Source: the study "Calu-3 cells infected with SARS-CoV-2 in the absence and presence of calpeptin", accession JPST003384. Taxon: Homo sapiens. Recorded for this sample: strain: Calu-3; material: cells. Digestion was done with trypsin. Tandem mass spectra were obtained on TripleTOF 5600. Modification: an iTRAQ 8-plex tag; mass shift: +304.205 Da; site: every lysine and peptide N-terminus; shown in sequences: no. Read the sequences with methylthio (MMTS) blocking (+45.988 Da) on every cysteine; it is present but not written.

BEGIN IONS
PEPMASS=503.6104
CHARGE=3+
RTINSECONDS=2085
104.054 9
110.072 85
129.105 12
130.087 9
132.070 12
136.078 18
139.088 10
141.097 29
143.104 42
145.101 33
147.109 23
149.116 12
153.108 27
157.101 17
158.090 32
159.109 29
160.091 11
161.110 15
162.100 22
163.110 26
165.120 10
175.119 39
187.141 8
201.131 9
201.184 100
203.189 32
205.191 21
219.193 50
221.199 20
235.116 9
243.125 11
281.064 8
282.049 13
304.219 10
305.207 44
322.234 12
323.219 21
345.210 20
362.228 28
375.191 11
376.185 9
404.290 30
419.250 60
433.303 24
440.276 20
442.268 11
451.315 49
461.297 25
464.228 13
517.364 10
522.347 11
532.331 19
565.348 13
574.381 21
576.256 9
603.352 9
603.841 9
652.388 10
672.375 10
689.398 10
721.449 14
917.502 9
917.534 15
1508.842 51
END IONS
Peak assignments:
104.054 → M immonium
158.090 → y1-NH3
175.119 → y1
375.191 → y6(2+)
419.250 → b1
464.228 → y4
532.331 → b2
576.256 → y5-NH3
Best candidate: NLIDRETGMR
Probability: 90%
Next best: none close
Mods: only the fixed ones
Bond coverage: 5 of 9
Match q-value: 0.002
Protein: Desmoplakin (DSP, P15924)
Position in protein: 2114-2123
Organism: Homo sapiens
Order not fixed by the main ion series: I3-D4, R5-E6, T7-M9